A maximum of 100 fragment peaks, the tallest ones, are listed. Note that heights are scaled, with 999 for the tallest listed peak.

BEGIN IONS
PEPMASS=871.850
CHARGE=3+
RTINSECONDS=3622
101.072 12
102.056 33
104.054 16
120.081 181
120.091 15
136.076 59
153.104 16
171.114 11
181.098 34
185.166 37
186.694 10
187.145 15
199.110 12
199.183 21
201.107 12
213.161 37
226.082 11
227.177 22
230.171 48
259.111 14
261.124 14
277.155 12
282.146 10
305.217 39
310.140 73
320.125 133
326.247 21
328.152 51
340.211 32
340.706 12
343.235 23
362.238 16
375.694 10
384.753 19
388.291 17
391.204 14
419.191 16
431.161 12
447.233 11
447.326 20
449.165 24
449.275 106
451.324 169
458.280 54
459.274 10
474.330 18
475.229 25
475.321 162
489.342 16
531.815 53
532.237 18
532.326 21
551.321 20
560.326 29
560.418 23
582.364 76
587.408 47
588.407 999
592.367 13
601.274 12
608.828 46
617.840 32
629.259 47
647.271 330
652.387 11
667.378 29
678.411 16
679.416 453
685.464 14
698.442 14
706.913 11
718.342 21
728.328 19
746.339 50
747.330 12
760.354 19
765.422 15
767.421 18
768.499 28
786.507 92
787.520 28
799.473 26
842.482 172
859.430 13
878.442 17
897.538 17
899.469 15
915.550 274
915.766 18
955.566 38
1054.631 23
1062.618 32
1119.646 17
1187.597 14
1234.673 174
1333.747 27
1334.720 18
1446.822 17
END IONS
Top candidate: (tmtpro)-GIIPTEFGDVLIVIYPMK(tmtpro)
Reliability: 99%
Modified residues: a TMTpro tag on the N-terminus and a TMTpro tag on K18
Elemental formula: C112[13C]14H203N21[15N]4O31S
Bond coverage: 17 of 17
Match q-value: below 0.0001
Neutral mass: 2612.528 Da
Stretches of unproven order: none
Fragment assignments:
102.056  imm. E
104.054  imm. M
120.081  imm. F
136.076  imm. Y
171.114  internal PT-CO
181.098  internal PT-H2O
185.166  internal VL-CO
199.110  internal PT
199.183  internal II-CO
213.161  internal VL
227.177  internal II
261.124  internal YP
277.155  internal IY
305.217  intact tag
310.140  internal PTE-H2O
320.125  internal FGD
326.247  internal VLI
328.152  internal PTE
340.211  y3²⁺
362.238  b1
447.326  a2
451.324  y1
475.321  b2
560.418  a3
582.364  y2
588.407  b3
647.271  internal PTEFGD
679.416  y3
685.464  b4
768.499  b5-H2O
786.507  b5
842.482  y4
897.538  b6-H2O
915.550  b6
955.566  y5
1054.631  y6
1062.618  b7
1119.646  b8
1234.673  b9
1333.747  b10
1446.822  b11

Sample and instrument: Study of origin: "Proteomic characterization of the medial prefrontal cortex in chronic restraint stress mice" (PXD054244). Sample organism: Mus musculus. The sample: material: medial prefrontal cortex. Cleavage enzyme: trypsin. Analysis was carried out on Orbitrap Fusion Lumos.